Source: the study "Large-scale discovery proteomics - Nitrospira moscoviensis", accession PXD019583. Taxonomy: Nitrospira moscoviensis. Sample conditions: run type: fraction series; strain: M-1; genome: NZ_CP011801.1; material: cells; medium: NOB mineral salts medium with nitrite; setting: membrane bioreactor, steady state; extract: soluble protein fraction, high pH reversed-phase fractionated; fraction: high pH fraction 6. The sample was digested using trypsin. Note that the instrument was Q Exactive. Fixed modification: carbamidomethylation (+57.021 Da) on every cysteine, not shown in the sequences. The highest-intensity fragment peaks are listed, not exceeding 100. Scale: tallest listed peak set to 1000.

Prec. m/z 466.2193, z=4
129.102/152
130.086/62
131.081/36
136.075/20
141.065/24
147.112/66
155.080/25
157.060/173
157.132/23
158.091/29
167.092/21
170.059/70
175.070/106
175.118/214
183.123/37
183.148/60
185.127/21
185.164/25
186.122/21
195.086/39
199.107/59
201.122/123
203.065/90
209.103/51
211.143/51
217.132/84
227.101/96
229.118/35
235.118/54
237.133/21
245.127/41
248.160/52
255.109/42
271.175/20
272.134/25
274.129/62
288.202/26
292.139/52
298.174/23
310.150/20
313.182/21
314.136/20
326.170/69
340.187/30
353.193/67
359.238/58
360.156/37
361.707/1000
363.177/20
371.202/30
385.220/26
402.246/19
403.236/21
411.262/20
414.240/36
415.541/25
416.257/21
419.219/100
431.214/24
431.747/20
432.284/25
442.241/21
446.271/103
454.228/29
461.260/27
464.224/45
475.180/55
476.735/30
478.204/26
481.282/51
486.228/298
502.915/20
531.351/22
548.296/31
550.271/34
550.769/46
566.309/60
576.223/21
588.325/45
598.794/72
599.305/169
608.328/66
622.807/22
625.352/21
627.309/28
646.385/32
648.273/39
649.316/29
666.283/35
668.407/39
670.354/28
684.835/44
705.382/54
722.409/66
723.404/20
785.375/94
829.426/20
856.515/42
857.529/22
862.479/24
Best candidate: SDGPHATPFDDPFFRR
Assignment confidence: 99%
Mods: none
Calculated mass: 1860.8543 Da
Cleavages seen: 10 of 15
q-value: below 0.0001
Source protein: Putative periplasmic serine endoprotease DegP-like (NITMOv2_3472, A0A0K2GG75)
Residues: 96-111
Measured neutral mass: 1860.848 Da
Order taken from the database: S1-D2, G3-H5, F13-R15
Interpreted peaks: 158.09 y1-NH3, 175.07 a2, 175.12 y1, 203.07 b2, 292.14 internal GPH, 310.15 internal HAT, 313.18 y4^2, 353.19 y5-NH3^2, 360.16 internal PFD, 361.71 y5^2, 363.18 internal GPHA, 419.22 y6^2, 461.26 y3-NH3, 475.18 internal PFDD, 476.74 y7^2, 548.30 internal PFFR, 550.27 y8^2, 550.77 y8^2 13C, 598.79 y9^2, 608.33 y4-NH3, 625.35 y4, 648.27 b7-H2O, 649.32 y10^2, 666.28 b7, 684.84 y11^2, 705.38 y5-NH3, 722.41 y5